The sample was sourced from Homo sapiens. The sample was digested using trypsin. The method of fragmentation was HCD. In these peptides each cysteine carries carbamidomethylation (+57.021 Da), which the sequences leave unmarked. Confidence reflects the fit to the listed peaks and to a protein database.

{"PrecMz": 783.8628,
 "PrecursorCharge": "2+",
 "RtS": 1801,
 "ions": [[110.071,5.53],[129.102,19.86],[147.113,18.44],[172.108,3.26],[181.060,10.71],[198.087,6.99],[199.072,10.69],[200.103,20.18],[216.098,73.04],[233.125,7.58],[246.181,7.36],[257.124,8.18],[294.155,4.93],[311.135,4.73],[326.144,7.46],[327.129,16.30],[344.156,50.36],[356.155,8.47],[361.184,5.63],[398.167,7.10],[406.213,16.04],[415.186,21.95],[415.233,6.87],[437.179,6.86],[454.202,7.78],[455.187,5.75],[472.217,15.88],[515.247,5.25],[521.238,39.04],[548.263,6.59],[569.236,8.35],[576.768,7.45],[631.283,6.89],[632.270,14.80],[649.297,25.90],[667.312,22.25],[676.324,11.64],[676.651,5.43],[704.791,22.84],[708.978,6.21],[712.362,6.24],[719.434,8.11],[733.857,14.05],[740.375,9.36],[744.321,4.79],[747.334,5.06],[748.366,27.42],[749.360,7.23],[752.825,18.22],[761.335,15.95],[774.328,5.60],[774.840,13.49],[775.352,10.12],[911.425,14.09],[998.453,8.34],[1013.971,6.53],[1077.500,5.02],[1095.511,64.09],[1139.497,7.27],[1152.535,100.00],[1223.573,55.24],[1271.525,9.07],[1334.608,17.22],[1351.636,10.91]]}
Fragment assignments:
| m/z | ion |
|---|---|
| 129.10 | y_1-H2O+ |
| 147.11 | y_1+ |
| 172.11 | internal-QA-CO |
| 198.09 | b_2-H2O+ |
| 199.07 | b_2-NH3+ |
| 200.10 | internal-QA |
| 216.10 | b_2+ |
| 246.18 | y_2+ |
| 257.12 | internal-QQ |
| 326.14 | b_3-H2O+ |
| 327.13 | b_3-NH3+ |
| 344.16 | b_3+ |
| 398.17 | b_4-NH3+ |
| 406.21 | y_3+ |
| 415.19 | b_4+ |
| 454.20 | b_5-H2O+ |
| 455.19 | b_5-NH3+ |
| 472.22 | b_5+ |
| 521.24 | y_4+ |
| 548.26 | y_9++ |
| 576.77 | y_10++ |
| 632.27 | y_5-NH3+ |
| 649.30 | y_5+ |
| 667.31 | y_12-H2O++ |
| 676.32 | y_12++ |
| 748.37 | y_6+ |
| 775.35 | parent-NH3++ |
| 911.43 | y_7+ |
| 998.45 | y_8+ |
| 1077.50 | y_9-H2O+ |
| 1095.51 | y_9+ |
| 1152.54 | y_10+ |
| 1223.57 | y_11+ |
| 1334.61 | y_12-NH3+ |
| 1351.64 | y_12+ |
Peptide: SQQAGPSYVQN[Deamidated]CVK
Est. probability: 0.99
Mods: deamidation on N11 | Elemental formula: C65H103N19O24S | Monoisotopic mass: 1565.7144 Da | Explained intensity: 75% | Organism: Homo sapiens